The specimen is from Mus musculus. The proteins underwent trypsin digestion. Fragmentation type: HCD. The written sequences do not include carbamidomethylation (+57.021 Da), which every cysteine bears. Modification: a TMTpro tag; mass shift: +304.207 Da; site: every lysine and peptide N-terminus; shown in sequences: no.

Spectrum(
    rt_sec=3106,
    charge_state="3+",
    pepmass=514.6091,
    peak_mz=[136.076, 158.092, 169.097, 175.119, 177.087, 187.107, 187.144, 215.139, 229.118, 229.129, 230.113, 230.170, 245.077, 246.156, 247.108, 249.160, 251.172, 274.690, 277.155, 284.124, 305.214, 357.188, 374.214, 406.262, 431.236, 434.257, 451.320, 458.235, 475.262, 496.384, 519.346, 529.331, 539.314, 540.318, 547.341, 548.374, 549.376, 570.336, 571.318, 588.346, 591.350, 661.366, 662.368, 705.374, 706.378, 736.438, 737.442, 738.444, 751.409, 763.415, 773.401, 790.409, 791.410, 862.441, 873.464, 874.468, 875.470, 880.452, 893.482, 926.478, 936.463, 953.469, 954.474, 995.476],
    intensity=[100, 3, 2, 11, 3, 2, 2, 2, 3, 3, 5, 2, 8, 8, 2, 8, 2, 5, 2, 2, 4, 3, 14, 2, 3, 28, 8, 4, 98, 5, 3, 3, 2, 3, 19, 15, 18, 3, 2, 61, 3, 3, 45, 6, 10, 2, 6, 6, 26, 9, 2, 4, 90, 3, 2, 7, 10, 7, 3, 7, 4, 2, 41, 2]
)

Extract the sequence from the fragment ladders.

The precursor m/z of 514.6091 at charge 3+ translates to a neutral mass of 1540.805 Da.

y series, read from the C-terminus, starting from water plus a proton (19.018):
y1 175.119: +156.101 = R
y2 246.156: +71.037 = A
y3 374.214: +128.058 = Q
y4 475.262: +101.048 = T
y5 588.346: +113.084 = L/I
y6 751.409: +163.063 = Y
y7 880.452: +129.043 = E
y8 995.476: +115.024 = D
Subtract the last y ion from the whole peptide (MH+): 546.34 = tentatively E + L/I, after taking off the terminal +304.21, order unknown

b ladder, read from the N-terminal end, beginning with a proton (1.007):
b1 434.257: +433.250 = E with the terminal +304.21
b2 547.341: +113.084 = L/I
b3 662.368: +115.027 = D
b4 791.410: +129.042 = E
b5 954.474: +163.064 = Y

Peptide: EIDEYITQAR | calculated mass: 1540.806 Da. Note that the steps do not separate L from I.

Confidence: very strong
Identified fragments: 175.12 y(1) +R, 246.16 y(2) +A, 374.21 y(3) +Q, 475.26 y(4) +T, 588.35 y(5) +I, 751.41 y(6) +Y, 880.45 y(7) +E, 995.48 y(8) +D, 434.26 b(1) +E, 547.34 b(2) +I, 662.37 b(3) +D, 791.41 b(4) +E, 954.47 b(5) +Y, 158.09 y(1)-NH3, 229.13 y(2)-NH3, 357.19 y(3)-NH3, 458.24 y(4)-NH3, 570.34 y(5)-H2O, 571.32 y(5)-NH3, 862.44 y(7)-H2O, 529.33 b(2)-H2O, 773.40 b(4)-H2O, 936.46 b(5)-H2O, 406.26 a(1), 519.35 a(2), 763.42 a(4), 926.48 a(5), 187.14 int. IT-CO, 215.14 int. IT, 229.12 int. ID, 230.11 int. TQ, 245.08 int. DE, 249.16 int. YI-CO, 277.16 int. YI, 136.08 immonium Y, 305.21 cleaved tag